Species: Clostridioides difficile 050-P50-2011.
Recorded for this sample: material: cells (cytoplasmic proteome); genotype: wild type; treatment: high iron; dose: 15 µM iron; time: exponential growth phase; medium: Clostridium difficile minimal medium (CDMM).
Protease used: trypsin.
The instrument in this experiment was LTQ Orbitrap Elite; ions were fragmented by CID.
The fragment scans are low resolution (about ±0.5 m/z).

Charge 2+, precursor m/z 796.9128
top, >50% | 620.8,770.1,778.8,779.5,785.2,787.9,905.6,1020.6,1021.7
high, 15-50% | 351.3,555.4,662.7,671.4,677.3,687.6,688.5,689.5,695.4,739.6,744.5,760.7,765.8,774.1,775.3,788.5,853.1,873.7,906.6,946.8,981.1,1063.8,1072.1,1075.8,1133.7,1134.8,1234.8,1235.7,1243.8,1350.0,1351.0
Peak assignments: 351.3 -> y3 | 555.4 -> b5-H2O | 671.4 -> b6-NH3 | 677.3 -> y6 | 688.5 -> b6 | 695.4 -> b12++ | 739.6 -> y13++ | 787.9 -> precursor-H2O++ | 905.6 -> y8 | 906.6 -> y8 isotope | 1020.6 -> y9 | 1021.7 -> y9 isotope | 1133.7 -> y10 | 1134.8 -> y10 isotope | 1234.8 -> y11 | 1235.7 -> y11 isotope | 1350.0 -> y12 | 1351.0 -> y12 isotope
Putative peptide: DKDTIDDLNVIFGK (prob. 0.99)
Calculated monoisotopic mass: 1591.8094 Da
Matched intensity: 48%
Measured neutral mass: 1591.811 Da
Stretches of unproven order: D7-L8, N9-I11, G13-K14